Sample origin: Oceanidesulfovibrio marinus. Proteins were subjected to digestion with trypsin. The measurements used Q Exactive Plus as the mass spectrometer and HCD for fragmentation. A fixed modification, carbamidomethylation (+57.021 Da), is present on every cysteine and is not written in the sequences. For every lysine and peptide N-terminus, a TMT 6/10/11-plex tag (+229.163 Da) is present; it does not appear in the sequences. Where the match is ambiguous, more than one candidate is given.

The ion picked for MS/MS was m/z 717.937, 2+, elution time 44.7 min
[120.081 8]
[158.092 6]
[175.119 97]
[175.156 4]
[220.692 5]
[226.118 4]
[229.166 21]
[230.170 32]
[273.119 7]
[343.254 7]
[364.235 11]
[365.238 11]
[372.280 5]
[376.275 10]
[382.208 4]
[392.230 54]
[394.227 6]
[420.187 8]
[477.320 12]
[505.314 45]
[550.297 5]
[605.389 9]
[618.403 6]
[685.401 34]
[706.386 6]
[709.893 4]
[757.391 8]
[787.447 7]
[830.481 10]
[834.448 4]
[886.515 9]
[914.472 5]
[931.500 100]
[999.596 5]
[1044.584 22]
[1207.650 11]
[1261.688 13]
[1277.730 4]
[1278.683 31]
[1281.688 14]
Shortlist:
1. IYVPDLEK | 0.90
Chemical formula: C62[13C]8H113N11[15N]2O18
Monoisotopic mass: 1433.8536 Da
Backbone bonds with an ion: 5 of 7
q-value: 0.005
Observed mass: 1433.859 Da
Peak identities: 376.275 -> y1 +K, 505.314 -> y2 +E, 618.403 -> y3 +L, 830.481 -> y5 +PD, 343.254 -> b1 +I, 605.389 -> b3 +YV, 230.170 -> whole tag
Probably co-isolated: YIPQGVLFDR (2+, m/z 718.91): 175.119 -> y1, 550.297 -> y4, 706.386 -> y6, 834.448 -> y7, 931.500 -> y8, 1044.584 -> y9